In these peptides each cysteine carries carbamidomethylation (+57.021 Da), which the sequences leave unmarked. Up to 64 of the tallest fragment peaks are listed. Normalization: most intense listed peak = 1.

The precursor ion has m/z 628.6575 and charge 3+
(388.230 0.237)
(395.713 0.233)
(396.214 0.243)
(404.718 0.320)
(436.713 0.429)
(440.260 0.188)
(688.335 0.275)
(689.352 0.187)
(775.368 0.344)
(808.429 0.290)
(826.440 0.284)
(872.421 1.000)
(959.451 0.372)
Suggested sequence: RPSVPTTSVSPSANDAAAR
Confidence: fairly high, 90%
PTMs: none | Chemical formula: C77H130N26O29 | Monoisotopic mass: 1882.9497 Da | Precursor mass error: +0.5 ppm | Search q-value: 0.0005 | Measured neutral mass: 1882.951 Da
Marked peaks: 388.23: y4 | 404.72: b8-H2O^2 | 436.71: y9^2 | 440.26: b4 | 688.34: y7 | 775.37: y8 | 808.43: b8-H2O | 826.44: b8 | 872.42: y9 | 959.45: y10

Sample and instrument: Metaproteomic analysis of biological traces recovered from historical garments to identify proteins from humans, microbes and other organisms. Thirteen textile samples were analysed. The sample: material: biological traces on historical clothing; extract: SDS-PAGE single band, trypsin digest. Proteolysis was carried out with trypsin. Instrument used: Orbitrap Astral.